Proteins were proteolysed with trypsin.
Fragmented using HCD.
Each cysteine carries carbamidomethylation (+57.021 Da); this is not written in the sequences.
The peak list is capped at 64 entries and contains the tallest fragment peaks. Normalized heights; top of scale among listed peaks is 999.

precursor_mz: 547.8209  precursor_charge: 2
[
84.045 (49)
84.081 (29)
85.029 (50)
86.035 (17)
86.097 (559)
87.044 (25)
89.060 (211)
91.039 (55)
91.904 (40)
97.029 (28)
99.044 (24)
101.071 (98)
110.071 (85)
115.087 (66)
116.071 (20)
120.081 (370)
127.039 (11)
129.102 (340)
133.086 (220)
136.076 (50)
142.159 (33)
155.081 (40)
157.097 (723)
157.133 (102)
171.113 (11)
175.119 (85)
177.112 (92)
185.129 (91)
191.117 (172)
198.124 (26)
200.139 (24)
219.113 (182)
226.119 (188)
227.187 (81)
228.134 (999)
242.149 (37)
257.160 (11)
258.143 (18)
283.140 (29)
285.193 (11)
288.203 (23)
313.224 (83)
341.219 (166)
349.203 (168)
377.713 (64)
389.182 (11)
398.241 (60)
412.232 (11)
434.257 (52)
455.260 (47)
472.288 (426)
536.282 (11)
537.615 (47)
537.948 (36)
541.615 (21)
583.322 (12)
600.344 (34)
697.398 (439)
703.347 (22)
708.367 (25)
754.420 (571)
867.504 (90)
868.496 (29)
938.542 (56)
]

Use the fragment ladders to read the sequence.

Converting the precursor at m/z 547.8209 (2+) to neutral mass gives 1093.627 Da.

From a start of water plus a proton (19.018), the y ions read from the C-terminal end:
y1 175.119: +156.101 = R
y2 288.203: +113.084 = L/I
y4 472.288: +184.085 = possibly P + S
y5 600.344: +128.056 = Q
y6 697.398: +97.054 = P
y7 754.420: +57.022 = G
y8 867.504: +113.084 = L/I
y9 938.542: +71.038 = A
From the final y ion to the full peptide (MH+): 156.09 = possibly R, or G + V

Series: b; read from: N-terminus; start: a proton (1.007):
b ion 157.097: +156.090 = possibly R, or G + V
b ion 228.134: +71.037 = A
b ion 341.219: +113.085 = L/I
b ion 398.241: +57.022 = G

The steps fix <156.090>ALGPQ<184.085>LR, where a mass stands for residues that they leave open. I and L are not distinguished.

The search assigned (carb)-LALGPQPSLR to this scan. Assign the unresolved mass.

156.090: (carb)-L, 156.090 by calculation
184.085: PS, 184.085 by calculation
Whole peptide: calculated 1093.624 Da, measured 1093.627.

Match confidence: 99%
Marked peaks: 84.045 Q-NH3 immonium; 86.097 L/I immonium; 101.071 Q immonium; 129.102 a1; 155.081 internal GP; 157.097 b1; 157.133 internal AL-CO; 171.113 internal LG; 175.119 y1; 185.129 internal AL; 198.124 internal PQ-CO; 200.139 a2; 226.119 internal PQ; 228.134 b2; 242.149 internal ALG; 283.140 internal GPQ; 288.203 y2; 313.224 a3; 341.219 b3; 349.203 y6²⁺; 377.713 y7²⁺; 398.241 b4; 434.257 y8²⁺; 455.260 y4-NH3; 472.288 y4; 583.322 y5-NH3; 600.344 y5; 697.398 y6; 754.420 y7; 867.504 y8; 938.542 y9